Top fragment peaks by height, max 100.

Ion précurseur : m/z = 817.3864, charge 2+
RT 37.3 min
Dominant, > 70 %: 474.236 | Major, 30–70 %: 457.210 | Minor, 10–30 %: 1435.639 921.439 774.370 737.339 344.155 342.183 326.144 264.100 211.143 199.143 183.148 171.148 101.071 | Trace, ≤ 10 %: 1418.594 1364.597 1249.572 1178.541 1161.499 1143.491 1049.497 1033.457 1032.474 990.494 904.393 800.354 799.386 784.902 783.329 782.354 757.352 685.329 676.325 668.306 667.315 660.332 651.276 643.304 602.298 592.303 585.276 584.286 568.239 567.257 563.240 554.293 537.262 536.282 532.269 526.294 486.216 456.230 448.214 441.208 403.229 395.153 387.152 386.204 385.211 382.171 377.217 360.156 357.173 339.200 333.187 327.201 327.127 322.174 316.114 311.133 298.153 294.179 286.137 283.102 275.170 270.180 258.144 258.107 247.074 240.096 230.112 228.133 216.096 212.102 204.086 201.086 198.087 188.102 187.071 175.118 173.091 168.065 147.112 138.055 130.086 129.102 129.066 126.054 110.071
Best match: VVADAEQFNQEQQK - strong, 90%
Modified residues: none; Intensity explained: 31%; Backbone bonds with an ion: 12 of 13; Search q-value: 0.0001; Organism: Vibrio cholerae
Marked peaks: 101.071 immonium Q; 129.102 y1-H2O; 130.086 y1-NH3; 147.112 y1; 171.148 a2; 199.143 b2; 258.107 int. ADA; 258.144 y2-NH3; 270.180 b3; 275.170 y2; 286.137 int. VAD; 316.114 int. DAE; 357.173 int. VADA; 385.211 b4; 386.204 y3-NH3; 387.152 int. ADAE; 403.229 y3; 532.269 y4; 643.304 y5-NH3; 660.332 y5; 757.352 y6-NH3; 774.370 y6; 921.439 y7; 1032.474 y8-NH3; 1049.497 y8; 1178.541 y9; 1249.572 y10; 1364.597 y11; 1435.639 y12

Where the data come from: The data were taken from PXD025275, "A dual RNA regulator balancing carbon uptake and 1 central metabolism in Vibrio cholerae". The specimen is from Vibrio cholerae O1 biovar El Tor str. N16961. Sample conditions: material: cell lysate immunoprecipitate; genotype: wild type with SPA-tagged vcdP over-expression plasmid; treatment: anti-FLAG pull-down; medium: LB; time: mid-log phase. Protease for the digest: trypsin. Run on Q Exactive Plus, fragmented with HCD.